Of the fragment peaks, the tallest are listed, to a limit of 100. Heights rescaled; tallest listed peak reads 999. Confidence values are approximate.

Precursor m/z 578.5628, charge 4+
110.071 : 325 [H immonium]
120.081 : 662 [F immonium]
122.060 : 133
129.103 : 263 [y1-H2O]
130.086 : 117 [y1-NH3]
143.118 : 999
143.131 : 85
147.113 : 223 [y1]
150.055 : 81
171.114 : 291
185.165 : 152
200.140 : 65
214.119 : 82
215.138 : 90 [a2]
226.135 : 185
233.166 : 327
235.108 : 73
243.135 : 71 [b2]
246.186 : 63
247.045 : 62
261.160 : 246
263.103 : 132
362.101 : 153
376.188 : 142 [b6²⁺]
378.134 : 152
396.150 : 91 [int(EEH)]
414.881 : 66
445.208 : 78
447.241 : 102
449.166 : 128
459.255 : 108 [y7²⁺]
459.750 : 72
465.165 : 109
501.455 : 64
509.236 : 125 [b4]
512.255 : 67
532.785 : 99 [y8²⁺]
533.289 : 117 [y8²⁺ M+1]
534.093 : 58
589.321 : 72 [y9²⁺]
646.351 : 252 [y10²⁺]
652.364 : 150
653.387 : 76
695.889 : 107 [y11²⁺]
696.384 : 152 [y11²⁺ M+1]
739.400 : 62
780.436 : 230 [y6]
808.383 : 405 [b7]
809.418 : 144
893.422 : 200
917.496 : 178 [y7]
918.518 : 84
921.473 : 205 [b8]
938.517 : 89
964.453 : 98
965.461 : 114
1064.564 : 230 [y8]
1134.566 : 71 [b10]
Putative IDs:
1) LEEHLEGIVNIFHQYSVRK (confidence 99%)
PTMs: none; Theoretical neutral mass: 2310.2121 Da; Mass error: +4.3 ppm; Protein's organism: Homo sapiens; Observed mass: 2310.222 Da

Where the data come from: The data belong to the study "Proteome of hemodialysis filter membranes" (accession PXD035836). Sample from Homo sapiens. Recorded for this sample: material: hemodialysis membrane eluate; clinical group: end stage renal disease; treatment: hemodialysis; extract: chaotropic buffer elution; time: day 5; method: Orbitrap Exploris 480 with FAIMS. For digestion, trypsin was used. Fragmentation used: HCD.